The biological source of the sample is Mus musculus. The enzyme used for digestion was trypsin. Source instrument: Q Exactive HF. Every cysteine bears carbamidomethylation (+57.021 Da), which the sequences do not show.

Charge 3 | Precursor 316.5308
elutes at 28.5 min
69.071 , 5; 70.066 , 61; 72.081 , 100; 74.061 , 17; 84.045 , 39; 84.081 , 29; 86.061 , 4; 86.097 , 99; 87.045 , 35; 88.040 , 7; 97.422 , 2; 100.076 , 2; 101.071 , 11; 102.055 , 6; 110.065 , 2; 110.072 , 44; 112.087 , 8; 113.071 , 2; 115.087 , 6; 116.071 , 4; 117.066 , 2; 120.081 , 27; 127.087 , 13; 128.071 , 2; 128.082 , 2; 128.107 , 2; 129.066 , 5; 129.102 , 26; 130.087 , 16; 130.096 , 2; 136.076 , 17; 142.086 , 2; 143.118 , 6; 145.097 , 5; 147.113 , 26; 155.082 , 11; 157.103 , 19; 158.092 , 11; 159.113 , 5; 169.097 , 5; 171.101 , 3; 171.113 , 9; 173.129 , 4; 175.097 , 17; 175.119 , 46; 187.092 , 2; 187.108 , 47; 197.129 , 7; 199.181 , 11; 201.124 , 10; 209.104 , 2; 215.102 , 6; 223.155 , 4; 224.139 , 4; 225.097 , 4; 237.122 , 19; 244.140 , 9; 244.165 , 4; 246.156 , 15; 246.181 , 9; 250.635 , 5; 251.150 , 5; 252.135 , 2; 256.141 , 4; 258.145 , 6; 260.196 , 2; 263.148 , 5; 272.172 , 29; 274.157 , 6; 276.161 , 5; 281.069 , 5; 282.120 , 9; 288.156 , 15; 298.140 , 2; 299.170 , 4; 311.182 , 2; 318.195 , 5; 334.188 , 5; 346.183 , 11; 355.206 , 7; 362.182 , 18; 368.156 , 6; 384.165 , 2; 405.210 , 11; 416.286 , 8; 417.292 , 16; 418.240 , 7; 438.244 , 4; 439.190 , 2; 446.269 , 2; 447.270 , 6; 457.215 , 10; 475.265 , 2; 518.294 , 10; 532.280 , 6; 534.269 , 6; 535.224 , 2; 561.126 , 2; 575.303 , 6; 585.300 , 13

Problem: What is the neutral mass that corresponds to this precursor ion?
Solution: It comes to 946.571 Da, via (m/z − 1.00728) × 3.

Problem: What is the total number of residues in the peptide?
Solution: The peptide has 8 residues.

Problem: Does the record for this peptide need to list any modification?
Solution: No, none to report.

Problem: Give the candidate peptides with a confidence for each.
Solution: RSPPHLIK
How sure: 0.95

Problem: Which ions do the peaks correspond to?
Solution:
- 86.097: imm. L/I
- 70.066: imm. P
- 110.072: imm. H
- 84.081: imm. K-NH3
- 129.102: y1-H2O
- 147.113: y1
- 74.061: y1 2+
- 130.087: y1-NH3
- 288.156: b5 2+
- 244.140: b2
- 112.087: imm. R-NH3
- 575.303: b5
- 438.244: b4
- 171.101: b3 2+
- 260.196: y2

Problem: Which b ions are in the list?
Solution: b2, b3, b4 and b5.

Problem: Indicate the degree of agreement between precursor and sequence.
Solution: theoretical_mz=316.5310; error=-0.7 ppm.